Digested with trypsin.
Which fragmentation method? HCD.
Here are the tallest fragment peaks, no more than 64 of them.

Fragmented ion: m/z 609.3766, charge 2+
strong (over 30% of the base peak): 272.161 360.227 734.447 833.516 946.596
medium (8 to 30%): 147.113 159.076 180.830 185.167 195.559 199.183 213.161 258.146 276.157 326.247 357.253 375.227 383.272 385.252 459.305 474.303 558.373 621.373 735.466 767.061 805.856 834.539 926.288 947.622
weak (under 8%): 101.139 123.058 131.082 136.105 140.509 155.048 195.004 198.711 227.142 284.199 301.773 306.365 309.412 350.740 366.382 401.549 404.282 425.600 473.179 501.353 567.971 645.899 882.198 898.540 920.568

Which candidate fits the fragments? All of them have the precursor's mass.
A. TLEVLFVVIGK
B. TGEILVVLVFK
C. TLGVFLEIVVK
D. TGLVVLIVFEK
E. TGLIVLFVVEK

E
Series b and y, matched ions: 1 for A, 2 for B, 4 for C, 5 for D and 10 for E.

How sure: 99%
Peaks accounted for:
mz,ion
833.516,y7
272.161,b3
734.447,y6
946.596,y8
360.227,int. VLF
375.227,y3
159.076,b2
621.373,y5
185.167,int. IV-CO
276.157,y2
213.161,int. IV
326.247,int. LIV
357.253,a4
147.113,y1
385.252,b4
258.146,y2-H2O
131.082,a2
284.199,int. GLI